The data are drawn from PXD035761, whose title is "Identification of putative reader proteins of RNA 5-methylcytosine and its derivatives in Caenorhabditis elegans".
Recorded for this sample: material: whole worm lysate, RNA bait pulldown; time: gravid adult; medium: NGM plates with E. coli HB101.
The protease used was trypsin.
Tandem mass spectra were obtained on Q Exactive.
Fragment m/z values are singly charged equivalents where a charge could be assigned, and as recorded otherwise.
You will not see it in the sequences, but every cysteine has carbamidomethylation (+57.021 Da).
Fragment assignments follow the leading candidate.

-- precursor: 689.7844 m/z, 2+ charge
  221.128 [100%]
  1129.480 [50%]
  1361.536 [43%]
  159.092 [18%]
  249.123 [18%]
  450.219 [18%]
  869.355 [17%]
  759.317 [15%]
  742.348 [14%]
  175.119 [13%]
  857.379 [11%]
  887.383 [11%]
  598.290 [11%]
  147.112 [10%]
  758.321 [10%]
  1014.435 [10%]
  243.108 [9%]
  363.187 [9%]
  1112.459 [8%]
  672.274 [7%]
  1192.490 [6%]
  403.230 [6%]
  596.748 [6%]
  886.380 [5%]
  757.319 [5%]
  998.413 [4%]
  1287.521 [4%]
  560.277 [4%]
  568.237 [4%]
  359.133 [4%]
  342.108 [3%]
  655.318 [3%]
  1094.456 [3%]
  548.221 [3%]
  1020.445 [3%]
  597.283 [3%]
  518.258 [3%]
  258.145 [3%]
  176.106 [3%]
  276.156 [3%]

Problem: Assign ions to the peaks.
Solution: 175.119 y1 +R, 403.230 y3 +VE, 518.258 y4 +D, 655.318 y5 +H, 742.348 y6 +S, 857.379 y7 +D, 1020.445 y8 +Y, 568.237 y9 2+ +D, 1192.490 y10 +G, 596.748 y10 2+, 359.133 b3 +WGD, 159.092 immonium W

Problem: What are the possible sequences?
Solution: WGDYDSHDVER
Est. probability: 0.99
Runners-up: nothing close

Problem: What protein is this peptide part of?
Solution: Pre-mRNA-splicing factor 8 homolog (prp-8, P34369), residues 1661 to 1671.

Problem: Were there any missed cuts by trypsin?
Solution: There are none.